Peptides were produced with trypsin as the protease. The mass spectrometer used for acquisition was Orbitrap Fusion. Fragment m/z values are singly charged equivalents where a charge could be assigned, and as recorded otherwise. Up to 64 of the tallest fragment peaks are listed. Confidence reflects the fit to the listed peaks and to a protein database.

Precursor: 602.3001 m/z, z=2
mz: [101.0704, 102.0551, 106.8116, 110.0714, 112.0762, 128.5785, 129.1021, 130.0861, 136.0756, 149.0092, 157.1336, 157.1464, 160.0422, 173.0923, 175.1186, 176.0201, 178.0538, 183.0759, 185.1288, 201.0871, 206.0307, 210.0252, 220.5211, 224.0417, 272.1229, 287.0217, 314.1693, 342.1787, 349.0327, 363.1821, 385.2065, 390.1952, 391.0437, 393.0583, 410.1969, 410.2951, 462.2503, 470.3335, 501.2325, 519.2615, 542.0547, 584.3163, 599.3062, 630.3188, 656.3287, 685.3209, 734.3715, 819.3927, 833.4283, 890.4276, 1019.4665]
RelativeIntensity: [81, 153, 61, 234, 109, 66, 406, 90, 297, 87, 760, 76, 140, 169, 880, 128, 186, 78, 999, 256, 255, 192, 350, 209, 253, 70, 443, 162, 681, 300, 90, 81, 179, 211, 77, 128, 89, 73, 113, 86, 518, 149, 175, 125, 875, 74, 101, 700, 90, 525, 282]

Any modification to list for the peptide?
No, nothing to report.

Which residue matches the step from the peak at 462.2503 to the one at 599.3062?
They sit 137.0559 apart, and that matches histidine (H) (residue mass 137.0589).

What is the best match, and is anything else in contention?
  LAEAYGHVGMR - 99%

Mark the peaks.
| m/z | ion |
|---|---|
| 185.1288 | b2 |
| 175.1186 | y1 |
| 656.3287 | y6 |
| 157.1336 | a2 |
| 819.3927 | y7 |
| 890.4276 | y8 |
| 314.1693 | b3 |
| 363.1821 | y3 |
| 136.0756 | immonium Y |
| 1019.4665 | y9 |
| 201.0871 | internal AE |
| 272.1229 | internal AEA |
| 110.0714 | immonium H |
| 599.3062 | y5 |
| 173.0923 | internal AE-CO |
| 102.0551 | immonium E |
| 501.2325 | y9-H2O 2+ |
| 385.2065 | b4 |
| 462.2503 | y4 |
| 183.0759 | internal AE-H2O |
| 410.1969 | y7 2+ |

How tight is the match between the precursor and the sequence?
m/z calculated: 602.3006. Resulting error: -0.8 ppm.

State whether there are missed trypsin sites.
None present.

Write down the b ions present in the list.
b2, b3 and b4.

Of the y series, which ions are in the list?
y1, y3, y4, y5, y6, y7, y8 and y9.